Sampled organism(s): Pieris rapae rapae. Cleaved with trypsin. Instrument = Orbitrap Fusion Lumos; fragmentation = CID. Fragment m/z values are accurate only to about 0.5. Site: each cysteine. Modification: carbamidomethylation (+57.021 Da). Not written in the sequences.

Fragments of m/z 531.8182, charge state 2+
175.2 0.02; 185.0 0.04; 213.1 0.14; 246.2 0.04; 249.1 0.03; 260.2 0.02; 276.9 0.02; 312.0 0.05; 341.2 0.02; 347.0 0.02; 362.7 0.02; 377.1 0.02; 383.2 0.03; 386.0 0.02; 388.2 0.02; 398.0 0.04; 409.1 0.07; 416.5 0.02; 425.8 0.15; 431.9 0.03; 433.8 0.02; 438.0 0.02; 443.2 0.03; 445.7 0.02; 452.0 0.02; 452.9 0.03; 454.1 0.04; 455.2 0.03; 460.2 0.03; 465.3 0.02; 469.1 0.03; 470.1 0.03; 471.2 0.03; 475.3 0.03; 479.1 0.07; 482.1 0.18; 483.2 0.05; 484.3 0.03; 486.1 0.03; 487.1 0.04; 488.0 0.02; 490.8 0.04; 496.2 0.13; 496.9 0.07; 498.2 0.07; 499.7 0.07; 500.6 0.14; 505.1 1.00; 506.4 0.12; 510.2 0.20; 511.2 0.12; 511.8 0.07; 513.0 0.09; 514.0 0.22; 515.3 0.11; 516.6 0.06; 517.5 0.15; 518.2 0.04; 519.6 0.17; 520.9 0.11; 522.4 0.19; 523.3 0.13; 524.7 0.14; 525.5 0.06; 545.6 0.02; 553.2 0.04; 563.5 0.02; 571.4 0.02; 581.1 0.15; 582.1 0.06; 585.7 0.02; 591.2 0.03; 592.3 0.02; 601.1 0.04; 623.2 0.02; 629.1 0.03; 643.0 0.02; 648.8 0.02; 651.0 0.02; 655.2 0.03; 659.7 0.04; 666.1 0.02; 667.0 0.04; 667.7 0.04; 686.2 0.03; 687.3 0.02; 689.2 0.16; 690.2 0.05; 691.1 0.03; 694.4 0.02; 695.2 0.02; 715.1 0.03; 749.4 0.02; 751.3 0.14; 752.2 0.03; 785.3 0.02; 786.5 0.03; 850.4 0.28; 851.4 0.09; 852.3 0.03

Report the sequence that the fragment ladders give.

Given a precursor m/z of 531.8182 and a charge of 2+, the neutral mass equals 1061.622 Da.

y ladder (C-terminus first), start = water + proton (19.018):
y2 246.2: +227.2 = a gap consistent with A + R, or K/Q + V, or L/I + N
y3 409.1: +162.9 = Y
y4 510.2: +101.1 = T
y5 581.1: +70.9 = A
y6 694.4: +113.3 = L/I
y7 751.3: +56.9 = G
y8 850.4: +99.1 = V
Subtracting the last y ion from MH+: 212.2 = a gap consistent with D + P, or L/I + V

b series, N-terminal residue first, counted from a proton (1.007):
b2 213.1: +212.1 = a gap consistent with D + P, or L/I + V
b ion 482.1: +269.0 = a gap consistent with L/I + R
b ion 553.2: +71.1 = A

Together the steps give [212.1]VGLATY[227.2], with each open stretch written as its mass. Each L may be isoleucine.

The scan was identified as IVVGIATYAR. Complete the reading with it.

IV accounts for the 212.1 gap (calc. 212.152).
AR accounts for the 227.2 gap (calc. 227.138).
Its calculated mass is 1061.623 Da, and the precursor gives 1061.622.

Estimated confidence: confident
Annotated peaks: 185.0: a2; 213.1: b2; 246.2: y2; 341.2: a4; 409.1: y3; 425.8: y8++; 482.1: b5; 483.2: b5 isotope; 510.2: y4; 553.2: b6; 581.1: y5; 582.1: y5 isotope; 694.4: y6; 751.3: y7; 752.2: y7 isotope; 850.4: y8; 851.4: y8 isotope